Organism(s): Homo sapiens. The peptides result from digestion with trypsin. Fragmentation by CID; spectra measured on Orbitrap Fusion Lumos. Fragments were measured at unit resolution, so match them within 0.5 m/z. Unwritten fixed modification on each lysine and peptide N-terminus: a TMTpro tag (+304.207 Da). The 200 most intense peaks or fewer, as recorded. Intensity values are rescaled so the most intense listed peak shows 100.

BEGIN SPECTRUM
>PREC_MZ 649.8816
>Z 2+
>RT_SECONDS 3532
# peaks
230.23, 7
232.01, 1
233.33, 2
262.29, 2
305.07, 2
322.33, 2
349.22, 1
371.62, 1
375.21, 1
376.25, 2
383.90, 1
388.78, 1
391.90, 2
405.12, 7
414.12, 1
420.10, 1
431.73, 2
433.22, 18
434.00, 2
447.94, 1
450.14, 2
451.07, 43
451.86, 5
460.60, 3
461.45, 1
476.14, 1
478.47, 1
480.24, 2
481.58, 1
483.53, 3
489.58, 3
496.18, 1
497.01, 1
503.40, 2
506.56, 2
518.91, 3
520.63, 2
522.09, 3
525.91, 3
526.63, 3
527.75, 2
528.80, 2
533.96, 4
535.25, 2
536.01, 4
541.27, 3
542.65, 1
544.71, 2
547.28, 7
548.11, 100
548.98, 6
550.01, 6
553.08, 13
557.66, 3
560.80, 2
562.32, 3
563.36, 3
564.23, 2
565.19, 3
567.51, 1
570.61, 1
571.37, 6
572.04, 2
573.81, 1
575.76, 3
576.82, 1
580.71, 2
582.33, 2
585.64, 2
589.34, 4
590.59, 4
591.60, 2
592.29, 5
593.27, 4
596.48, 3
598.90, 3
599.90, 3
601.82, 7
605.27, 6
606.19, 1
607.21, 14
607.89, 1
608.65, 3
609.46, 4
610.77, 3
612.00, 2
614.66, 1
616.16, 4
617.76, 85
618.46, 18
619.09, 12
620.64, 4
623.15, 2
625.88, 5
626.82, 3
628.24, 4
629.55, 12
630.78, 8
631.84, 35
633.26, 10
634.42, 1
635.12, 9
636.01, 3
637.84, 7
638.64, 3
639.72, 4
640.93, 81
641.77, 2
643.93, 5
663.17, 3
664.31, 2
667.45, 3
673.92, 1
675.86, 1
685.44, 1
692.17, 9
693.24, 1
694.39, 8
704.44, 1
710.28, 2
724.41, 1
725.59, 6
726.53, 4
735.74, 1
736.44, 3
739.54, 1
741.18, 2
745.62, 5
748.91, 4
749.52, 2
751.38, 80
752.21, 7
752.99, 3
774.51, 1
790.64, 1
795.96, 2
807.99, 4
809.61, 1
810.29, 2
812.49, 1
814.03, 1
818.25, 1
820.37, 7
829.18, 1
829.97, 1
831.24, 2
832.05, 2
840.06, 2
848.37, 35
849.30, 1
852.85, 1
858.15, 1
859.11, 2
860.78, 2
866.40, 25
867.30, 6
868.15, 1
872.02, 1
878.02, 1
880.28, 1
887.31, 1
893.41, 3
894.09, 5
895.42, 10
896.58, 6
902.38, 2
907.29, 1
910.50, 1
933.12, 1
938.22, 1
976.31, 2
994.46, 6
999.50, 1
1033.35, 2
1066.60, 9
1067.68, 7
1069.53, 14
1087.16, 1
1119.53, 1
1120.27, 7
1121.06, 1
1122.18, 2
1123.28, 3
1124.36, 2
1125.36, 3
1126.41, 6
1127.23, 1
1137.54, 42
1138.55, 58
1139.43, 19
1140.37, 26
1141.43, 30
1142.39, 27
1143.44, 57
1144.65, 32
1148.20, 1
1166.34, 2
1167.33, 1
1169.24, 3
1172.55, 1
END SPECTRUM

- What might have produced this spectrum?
  1. QDGSGVK (95%)

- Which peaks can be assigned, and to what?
  - 405.12: a1
- 433.22: b1
- 451.07: y1
- 548.11: b2
- 548.98: b2 13C
- 589.34: y3-H2O
- 605.27: b3
- 606.19: b3 13C
- 607.21: y3
- 640.93: prec-H2O++
- 692.17: b4
- 693.24: b4 13C
- 694.39: y4
- 751.38: y5
- 752.21: y5 13C
- 848.37: b6
- 849.30: b6 13C
- 866.40: y6
- 867.30: y6 13C

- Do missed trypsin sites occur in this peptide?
  None present.

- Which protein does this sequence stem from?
  Transcriptional repressor p66-beta (GATAD2B, Q8WXI9), residues 67 to 73.

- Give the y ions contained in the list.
  y1, y3, y4, y5 and y6.

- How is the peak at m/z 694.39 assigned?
  That peak, m/z 694.39, is y4: the last 4 residues (SGVK), charge 1+.